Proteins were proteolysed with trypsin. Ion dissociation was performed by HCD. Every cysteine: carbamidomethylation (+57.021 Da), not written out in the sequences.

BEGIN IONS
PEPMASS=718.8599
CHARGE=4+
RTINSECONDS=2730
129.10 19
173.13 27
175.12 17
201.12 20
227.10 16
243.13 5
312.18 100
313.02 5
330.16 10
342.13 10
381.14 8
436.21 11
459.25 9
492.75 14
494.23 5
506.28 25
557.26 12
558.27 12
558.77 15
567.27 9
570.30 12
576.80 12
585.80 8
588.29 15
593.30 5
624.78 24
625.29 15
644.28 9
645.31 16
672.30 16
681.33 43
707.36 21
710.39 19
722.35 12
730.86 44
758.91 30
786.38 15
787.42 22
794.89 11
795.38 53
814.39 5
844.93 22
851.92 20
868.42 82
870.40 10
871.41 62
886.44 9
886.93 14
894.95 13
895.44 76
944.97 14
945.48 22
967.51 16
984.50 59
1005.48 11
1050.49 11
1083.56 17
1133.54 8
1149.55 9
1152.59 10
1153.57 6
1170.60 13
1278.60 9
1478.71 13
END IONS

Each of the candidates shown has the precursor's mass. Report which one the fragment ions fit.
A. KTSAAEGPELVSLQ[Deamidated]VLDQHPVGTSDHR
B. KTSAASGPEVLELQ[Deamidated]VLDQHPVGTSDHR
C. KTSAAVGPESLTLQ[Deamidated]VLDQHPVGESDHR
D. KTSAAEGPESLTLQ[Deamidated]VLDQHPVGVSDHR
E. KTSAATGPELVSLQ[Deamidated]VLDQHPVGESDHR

Answer A: KTSAAEGPELVSLQ[Deamidated]VLDQHPVGTSDHR.

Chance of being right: 99%
Fragment assignments: 175.12 y1, 312.18 y2, 672.30 y6, 868.42 y8, 1005.48 y9, 1133.54 y10, 567.27 y10++, 624.78 y11++, 681.33 y12++, 730.86 y13++, 795.38 y14++, 851.92 y15++, 895.44 y16++, 944.97 y17++, 459.25 b5, 588.29 b6, 645.31 b7, 871.41 b9, 436.21 b9++, 984.50 b10, 492.75 b10++, 1083.56 b11, 1170.60 b12, 585.80 b12++, 494.23 y9-H2O++, 558.27 y10-H2O++, 558.77 y10-NH3++, 722.35 y13-NH3++, 786.38 y14-H2O++, 886.44 y16-H2O++, 886.93 y16-NH3++, 1152.59 b12-H2O, 1153.57 b12-NH3, 576.80 b12-H2O++, 173.13 internal SL-CO, 201.12 internal SL, 227.10 internal PE, 243.13 internal EL, 330.16 internal SLQ[Deamidated], 557.26 internal PVGTSD, 945.48 y17++ iso1